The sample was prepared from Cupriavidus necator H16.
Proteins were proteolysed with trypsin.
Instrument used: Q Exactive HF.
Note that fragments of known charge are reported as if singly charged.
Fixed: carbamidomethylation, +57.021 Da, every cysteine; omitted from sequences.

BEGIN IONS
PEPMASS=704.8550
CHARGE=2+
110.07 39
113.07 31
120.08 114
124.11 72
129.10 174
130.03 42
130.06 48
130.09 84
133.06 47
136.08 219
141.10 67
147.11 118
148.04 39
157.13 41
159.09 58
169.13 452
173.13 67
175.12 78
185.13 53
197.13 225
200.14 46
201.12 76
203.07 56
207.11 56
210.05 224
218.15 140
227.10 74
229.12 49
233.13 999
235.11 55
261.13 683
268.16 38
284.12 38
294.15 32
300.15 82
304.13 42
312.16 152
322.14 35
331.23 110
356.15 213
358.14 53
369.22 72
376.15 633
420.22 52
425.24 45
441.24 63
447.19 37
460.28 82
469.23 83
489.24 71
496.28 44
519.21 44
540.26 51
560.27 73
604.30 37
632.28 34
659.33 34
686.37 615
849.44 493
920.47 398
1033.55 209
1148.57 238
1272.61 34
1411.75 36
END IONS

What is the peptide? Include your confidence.
M(ox)LDLAYPEEIAK
Confidence: firm

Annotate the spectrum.
233.13 = a2, 261.13 = b2, 376.15 = b3, 686.37 = y6, 849.44 = y7, 920.47 = y8, 1148.57 = y10, 197.13 = b2-CH4SO, 136.08 = immonium Y, 356.15 = int. PEE, 1033.55 = y9, 129.10 = y1-H2O, 312.16 = b3-CH4SO, 218.15 = y2, 147.11 = y1, 331.23 = y3, 130.09 = y1-NH3, 469.23 = int. PEEI, 460.28 = y4, 300.15 = int. DLA, 201.12 = y2-NH3, 227.10 = int. PE, 560.27 = b5, 489.24 = b4, 207.11 = int. AY-CO, 235.11 = int. AY, 185.13 = int. LA, 358.14 = b3-H2O, 540.26 = int. PEEIA, 229.12 = int. LD, 200.14 = y2-H2O, 496.28 = b5-CH4SO, 519.21 = int. YPEE, 157.13 = int. LA-CO